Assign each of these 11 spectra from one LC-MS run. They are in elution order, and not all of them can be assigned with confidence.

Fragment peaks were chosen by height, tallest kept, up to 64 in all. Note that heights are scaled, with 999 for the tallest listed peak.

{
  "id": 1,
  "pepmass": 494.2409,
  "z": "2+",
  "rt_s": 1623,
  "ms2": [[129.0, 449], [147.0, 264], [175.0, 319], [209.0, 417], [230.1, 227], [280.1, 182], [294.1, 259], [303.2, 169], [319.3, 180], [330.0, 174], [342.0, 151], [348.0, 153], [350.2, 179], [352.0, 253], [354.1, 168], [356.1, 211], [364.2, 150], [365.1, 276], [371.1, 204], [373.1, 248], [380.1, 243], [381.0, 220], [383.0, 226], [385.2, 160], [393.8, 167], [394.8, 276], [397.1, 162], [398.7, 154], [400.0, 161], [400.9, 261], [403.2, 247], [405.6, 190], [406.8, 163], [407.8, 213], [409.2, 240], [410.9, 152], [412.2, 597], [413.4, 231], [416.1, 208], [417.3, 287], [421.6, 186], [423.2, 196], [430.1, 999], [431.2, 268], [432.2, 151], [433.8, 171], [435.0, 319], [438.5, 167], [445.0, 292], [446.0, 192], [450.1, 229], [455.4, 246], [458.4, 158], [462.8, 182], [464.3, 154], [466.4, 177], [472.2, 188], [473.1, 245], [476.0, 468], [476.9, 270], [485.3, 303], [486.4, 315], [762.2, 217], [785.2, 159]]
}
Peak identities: none made
Leading candidate: no peptide assigned

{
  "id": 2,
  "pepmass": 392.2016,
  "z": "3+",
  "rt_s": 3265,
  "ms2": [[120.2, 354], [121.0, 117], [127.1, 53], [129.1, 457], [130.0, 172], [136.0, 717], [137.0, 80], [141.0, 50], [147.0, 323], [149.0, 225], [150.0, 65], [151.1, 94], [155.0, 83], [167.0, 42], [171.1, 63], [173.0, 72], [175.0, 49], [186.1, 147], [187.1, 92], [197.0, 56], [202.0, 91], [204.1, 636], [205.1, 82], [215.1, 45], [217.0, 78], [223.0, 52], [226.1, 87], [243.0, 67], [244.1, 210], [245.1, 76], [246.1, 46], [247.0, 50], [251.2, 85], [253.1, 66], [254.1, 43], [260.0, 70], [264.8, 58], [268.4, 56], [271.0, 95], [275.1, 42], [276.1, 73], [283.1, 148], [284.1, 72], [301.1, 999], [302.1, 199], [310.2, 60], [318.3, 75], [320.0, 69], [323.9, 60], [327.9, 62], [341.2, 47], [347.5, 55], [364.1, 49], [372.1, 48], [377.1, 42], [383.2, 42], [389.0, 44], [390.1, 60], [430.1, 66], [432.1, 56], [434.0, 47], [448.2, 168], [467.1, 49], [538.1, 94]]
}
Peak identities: y1 147.0, y2 204.1, y3 301.1, y3++ 151.1, y4 448.2, b2 276.1, b3 390.1, y1-H2O 129.1, y2-H2O 186.1, y3-H2O or b5++ 283.1, immonium F 120.2, immonium Y 136.0
Leading candidate: FKNSSYFPGK
Posterior probability: 0.99
Other possibilities: -

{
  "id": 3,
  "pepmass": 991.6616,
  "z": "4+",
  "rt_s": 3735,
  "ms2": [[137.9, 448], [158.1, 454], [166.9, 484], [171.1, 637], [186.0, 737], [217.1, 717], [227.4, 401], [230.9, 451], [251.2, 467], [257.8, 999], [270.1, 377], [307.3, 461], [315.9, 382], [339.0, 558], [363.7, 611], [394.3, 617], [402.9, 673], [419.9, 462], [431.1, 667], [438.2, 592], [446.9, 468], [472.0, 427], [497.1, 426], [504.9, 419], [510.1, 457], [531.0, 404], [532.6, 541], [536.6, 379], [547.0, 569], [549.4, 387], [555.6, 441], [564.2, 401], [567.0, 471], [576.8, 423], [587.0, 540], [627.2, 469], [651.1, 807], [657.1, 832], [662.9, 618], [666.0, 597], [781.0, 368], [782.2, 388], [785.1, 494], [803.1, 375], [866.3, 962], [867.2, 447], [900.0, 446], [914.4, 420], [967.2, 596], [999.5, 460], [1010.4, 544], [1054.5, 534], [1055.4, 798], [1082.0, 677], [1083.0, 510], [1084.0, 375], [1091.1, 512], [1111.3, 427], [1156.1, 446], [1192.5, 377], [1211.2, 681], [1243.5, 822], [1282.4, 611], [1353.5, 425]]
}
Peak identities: y4 419.9, y6 564.2, y7 651.1, y9 866.3, b6 666.0, b7 781.0, b9 967.2, b11 1211.2, b13 1353.5, b12 or b25++ 1282.4, y9 13C 867.2
Leading candidate: LHSAEQDADDEAADDTDDTSSVTSSASSTTSSQSGSGTSR
Posterior probability: 0.90
Other possibilities: -

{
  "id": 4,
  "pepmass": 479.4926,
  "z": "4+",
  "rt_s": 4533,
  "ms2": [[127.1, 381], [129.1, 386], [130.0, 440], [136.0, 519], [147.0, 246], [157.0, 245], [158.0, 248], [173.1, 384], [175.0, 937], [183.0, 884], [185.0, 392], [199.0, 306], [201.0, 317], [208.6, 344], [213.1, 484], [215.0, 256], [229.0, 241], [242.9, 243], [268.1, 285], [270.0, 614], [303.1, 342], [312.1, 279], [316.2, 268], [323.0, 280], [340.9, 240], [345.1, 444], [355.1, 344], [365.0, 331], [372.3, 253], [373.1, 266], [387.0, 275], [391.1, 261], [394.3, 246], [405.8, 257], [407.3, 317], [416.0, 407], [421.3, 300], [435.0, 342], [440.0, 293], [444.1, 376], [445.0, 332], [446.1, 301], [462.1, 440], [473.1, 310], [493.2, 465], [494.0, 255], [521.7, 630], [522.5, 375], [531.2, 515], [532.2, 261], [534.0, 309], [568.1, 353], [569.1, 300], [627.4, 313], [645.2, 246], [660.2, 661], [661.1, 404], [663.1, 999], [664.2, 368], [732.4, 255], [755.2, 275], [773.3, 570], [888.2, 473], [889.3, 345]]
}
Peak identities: y1 175.0, y2 303.1, y3 416.0, y4 531.2, y5 660.2, y6 773.3, y7 888.2, y8++ 493.2, y9++ 521.7, b4 534.0, b5 663.1, y1-H2O 157.0, y1-NH3 158.0, b3-H2O 387.0, b5-H2O 645.2, b5 13C 664.2, y7 13C 889.3
Leading candidate: KM[Oxidation]EEEPLGPDLEDLKR
Posterior probability: 0.99
Other possibilities: -

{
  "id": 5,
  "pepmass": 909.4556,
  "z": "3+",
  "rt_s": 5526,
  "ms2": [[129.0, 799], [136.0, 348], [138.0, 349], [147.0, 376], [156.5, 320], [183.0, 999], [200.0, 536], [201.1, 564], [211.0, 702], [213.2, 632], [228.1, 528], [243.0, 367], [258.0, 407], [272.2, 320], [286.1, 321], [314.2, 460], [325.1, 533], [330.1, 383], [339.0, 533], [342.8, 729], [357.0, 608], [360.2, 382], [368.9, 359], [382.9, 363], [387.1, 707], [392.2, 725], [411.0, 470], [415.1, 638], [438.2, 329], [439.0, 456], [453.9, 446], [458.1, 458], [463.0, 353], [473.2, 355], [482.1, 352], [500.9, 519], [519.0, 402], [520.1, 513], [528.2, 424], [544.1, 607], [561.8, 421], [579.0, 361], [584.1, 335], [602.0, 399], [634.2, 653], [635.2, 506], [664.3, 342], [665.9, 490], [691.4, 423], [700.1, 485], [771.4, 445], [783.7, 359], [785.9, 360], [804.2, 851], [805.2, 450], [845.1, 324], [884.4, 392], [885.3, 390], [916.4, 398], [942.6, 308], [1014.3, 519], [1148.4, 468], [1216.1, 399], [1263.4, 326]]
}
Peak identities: y1 147.0, y4 519.0, y5 634.2, y7 804.2, y10 1148.4, b2 200.0, b5 544.1, b9 884.4, y1-H2O 129.0, y7 13C 805.2
Leading candidate: AKTQDGVALEIQPLNSQEGIDNEEK
Posterior probability: 0.90
Other possibilities: -

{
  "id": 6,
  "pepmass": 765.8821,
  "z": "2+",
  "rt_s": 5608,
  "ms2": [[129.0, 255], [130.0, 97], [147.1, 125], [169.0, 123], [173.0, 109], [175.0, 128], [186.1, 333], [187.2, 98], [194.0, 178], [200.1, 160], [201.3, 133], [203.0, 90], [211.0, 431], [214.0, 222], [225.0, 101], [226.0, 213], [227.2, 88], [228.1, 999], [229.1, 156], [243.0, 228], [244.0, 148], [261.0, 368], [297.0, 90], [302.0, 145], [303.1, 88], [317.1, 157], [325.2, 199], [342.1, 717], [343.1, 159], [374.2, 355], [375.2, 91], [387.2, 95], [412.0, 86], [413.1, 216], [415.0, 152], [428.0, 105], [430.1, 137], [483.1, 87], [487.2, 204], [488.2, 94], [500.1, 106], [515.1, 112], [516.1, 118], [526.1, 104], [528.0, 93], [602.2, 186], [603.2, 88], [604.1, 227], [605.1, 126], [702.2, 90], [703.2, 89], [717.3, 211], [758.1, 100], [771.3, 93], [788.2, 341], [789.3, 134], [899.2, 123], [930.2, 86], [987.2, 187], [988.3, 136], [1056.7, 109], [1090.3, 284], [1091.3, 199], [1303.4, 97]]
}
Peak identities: none made
Leading candidate: no confident match

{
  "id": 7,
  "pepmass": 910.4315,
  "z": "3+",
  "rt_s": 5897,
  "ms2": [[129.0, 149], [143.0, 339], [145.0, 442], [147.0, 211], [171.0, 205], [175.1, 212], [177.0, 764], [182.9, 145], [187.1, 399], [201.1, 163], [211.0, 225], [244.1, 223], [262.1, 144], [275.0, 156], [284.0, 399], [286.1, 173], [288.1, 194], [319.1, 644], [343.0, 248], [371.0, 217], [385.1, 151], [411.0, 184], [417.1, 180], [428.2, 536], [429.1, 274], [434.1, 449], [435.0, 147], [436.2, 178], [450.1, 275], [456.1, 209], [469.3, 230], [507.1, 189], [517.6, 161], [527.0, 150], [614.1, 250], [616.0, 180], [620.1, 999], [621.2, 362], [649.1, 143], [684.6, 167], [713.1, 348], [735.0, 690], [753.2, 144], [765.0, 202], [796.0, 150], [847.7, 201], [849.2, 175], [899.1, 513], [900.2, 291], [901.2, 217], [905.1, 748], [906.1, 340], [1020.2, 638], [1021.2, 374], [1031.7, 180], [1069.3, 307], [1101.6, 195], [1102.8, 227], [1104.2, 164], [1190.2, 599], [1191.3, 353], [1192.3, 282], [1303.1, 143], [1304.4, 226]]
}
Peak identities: none made
Leading candidate: not identified

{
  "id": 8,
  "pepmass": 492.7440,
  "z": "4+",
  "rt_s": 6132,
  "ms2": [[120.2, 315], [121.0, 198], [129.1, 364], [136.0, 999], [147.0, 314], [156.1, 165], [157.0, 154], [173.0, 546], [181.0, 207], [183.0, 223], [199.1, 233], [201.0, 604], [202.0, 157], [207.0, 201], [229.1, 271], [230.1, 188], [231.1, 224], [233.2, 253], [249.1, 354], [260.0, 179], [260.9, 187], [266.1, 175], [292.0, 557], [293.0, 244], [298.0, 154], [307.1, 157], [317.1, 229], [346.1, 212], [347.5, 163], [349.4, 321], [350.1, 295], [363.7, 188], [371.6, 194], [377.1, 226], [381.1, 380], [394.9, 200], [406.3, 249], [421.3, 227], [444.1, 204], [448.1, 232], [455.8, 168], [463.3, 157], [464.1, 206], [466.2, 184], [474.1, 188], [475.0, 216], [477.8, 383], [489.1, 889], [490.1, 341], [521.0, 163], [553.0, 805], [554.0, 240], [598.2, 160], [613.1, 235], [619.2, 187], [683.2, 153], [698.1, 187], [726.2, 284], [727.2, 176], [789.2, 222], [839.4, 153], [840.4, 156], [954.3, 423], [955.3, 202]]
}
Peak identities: y1 147.0, y3 381.1, y5 553.0, b3 394.9, b4 466.2, b5 613.1, b5++ 307.1, b6 726.2, b6++ 363.7, b7 839.4, b8 954.3, b8++ 477.8, b4-H2O 448.1, y5 13C 554.0, b6 13C 727.2, b8 13C 955.3
Leading candidate: KHEAFLLDLNSFGDSM[Oxidation]K
Posterior probability: 0.99
Other possibilities: -

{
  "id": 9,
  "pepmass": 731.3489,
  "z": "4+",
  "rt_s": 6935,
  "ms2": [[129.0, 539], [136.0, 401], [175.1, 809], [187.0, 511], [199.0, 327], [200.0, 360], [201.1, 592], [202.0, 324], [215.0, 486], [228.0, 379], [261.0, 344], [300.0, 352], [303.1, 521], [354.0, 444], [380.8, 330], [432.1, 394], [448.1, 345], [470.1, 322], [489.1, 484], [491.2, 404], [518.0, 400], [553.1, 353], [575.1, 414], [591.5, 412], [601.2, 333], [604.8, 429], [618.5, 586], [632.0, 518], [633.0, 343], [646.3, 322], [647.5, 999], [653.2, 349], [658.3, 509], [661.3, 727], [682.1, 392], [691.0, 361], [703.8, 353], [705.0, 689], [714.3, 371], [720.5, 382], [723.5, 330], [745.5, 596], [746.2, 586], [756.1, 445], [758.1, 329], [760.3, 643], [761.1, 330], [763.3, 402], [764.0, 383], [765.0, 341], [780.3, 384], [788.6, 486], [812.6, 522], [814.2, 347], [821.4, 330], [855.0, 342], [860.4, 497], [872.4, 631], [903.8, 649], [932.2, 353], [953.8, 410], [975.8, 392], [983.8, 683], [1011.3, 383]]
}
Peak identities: y1 175.1, y2 303.1, y3 432.1, y6 745.5, y7 860.4, y17++ 903.8
Leading candidate: EELGELFAQVPSM[Oxidation]GEEGGDADLSIEKR
Posterior probability: 0.90
Other possibilities: -

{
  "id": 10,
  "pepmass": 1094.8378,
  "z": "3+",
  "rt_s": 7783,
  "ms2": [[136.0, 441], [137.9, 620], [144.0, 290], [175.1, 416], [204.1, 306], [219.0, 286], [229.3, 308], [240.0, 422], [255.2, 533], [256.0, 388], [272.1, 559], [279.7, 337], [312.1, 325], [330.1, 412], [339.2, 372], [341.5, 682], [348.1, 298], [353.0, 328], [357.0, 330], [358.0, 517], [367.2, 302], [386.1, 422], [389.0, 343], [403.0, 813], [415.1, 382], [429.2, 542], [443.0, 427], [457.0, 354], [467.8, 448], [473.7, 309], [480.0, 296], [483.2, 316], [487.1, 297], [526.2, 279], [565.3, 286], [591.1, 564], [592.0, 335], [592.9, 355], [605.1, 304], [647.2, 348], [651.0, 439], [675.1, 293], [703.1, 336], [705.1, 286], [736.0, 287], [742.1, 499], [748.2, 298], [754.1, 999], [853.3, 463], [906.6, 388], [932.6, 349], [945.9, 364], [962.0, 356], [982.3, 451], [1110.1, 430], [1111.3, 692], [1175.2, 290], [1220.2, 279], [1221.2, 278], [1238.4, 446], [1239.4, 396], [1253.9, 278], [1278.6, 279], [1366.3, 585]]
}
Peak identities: y1 175.1, y2 272.1, y3 403.0, y5 591.1, y6 754.1, y7 853.3, y8 982.3, y9 1110.1, y10 1238.4, y11 1366.3, b4 415.1, y6-H2O 736.0, y10-H2O 1220.2, immonium Y 136.0, y10 13C 1239.4
Leading candidate: VAEDLESEGLM[Oxidation]AEEVQAVQQQEVYGMMPR
Posterior probability: 0.90
Other possibilities: -

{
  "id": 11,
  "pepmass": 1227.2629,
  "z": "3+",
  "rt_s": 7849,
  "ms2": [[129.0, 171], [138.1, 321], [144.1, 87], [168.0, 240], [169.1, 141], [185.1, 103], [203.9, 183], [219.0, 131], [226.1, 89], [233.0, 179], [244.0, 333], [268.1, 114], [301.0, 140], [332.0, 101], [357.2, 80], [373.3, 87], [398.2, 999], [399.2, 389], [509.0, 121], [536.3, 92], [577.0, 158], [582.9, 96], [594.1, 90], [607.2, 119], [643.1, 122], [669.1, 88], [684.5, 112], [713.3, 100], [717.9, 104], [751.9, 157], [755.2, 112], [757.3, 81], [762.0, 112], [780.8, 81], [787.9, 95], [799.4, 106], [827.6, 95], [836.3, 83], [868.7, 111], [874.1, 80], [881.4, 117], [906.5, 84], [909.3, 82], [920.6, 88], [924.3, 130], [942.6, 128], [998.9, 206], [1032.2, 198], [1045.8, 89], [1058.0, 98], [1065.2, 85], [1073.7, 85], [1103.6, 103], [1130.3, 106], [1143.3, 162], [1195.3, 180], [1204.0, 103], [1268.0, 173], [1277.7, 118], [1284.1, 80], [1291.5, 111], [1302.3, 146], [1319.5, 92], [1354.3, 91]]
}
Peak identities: y2 244.0, y3 301.0, y4 398.2, y8 755.2, b2 185.1, b3 332.0, y1-H2O 129.0, y2-H2O 226.1, b6-H2O 669.1
Leading candidate: LAM[Oxidation]LQNELEGLGDIFHPM[Oxidation]NAEEQAQLAASQPGPK
Posterior probability: 0.90
Other possibilities: -

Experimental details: Sample origin: Homo sapiens. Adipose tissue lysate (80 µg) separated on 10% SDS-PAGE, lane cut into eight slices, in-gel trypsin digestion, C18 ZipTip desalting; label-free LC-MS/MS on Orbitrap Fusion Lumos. Sample conditions: run type: fraction series; material: subcutaneous adipose tissue; fraction: gel slice 1. The protease here was trypsin. Measured on Orbitrap Fusion Lumos. MS2 resolution: low (0.5 m/z tolerance).